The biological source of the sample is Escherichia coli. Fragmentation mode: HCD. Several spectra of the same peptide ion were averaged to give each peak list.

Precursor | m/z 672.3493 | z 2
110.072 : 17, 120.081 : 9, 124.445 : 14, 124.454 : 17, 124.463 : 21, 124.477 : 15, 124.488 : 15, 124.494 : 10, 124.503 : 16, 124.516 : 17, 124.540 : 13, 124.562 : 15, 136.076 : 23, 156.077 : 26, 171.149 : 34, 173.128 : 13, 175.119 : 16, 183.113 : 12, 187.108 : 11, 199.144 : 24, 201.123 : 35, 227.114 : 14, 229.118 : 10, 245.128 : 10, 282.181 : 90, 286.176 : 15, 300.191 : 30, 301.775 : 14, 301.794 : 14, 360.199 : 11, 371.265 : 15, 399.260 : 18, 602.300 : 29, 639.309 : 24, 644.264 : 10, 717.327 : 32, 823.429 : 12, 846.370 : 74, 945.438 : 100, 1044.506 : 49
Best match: LSVVVEDNQGQR, probability 99%
PTMs: none; Calculated monoisotopic mass: 1342.6841 Da; Explained intensity: 66%; Protein's organism: Escherichia coli; Residues the ladder does not order: L1-S2, N8-Q9, G10-Q11
Assignments: 945.438 [y8]; 282.181 [b3-18]; 846.370 [y7]; 1044.506 [y9]; 201.123 [b2]; 171.149 [int(VV-28)]; 717.327 [y6]; 300.191 [b3]; 602.300 [y5]; 199.144 [int(VV)]; 399.260 [b4]; 175.119 [y1]; 371.265 [a4]; 286.176 [int(SVV)]; 173.128 [a2]; 183.113 [b2-18]; 360.199 [y3]; 187.108 [int(SV)]; 229.118 [int(VE)]